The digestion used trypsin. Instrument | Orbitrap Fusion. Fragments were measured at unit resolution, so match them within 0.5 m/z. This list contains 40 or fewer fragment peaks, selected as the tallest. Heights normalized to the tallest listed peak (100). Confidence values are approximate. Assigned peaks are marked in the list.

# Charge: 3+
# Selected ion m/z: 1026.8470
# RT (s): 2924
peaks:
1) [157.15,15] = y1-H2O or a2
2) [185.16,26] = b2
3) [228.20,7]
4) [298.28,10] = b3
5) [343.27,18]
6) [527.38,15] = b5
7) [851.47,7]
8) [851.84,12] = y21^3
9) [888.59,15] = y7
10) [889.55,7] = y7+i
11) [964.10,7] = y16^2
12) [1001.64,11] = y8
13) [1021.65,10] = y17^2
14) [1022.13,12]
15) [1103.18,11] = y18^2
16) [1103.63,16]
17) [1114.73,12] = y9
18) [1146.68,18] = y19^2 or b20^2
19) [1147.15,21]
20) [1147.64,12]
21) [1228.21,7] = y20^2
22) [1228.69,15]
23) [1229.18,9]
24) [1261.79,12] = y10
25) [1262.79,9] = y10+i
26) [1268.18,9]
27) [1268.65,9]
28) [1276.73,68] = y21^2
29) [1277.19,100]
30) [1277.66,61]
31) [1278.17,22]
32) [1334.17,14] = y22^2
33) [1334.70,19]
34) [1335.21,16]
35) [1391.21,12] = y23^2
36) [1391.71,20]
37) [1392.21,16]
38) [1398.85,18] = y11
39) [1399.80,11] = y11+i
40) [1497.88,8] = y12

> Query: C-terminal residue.
That is arginine (R).

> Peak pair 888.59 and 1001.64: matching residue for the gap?
The residue matching the gap of 113.05 is leucine or isoleucine (L/I), residue mass 113.08.

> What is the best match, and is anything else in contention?
ALLNDPYSYDDTNVVHFLITNQELQR (99%)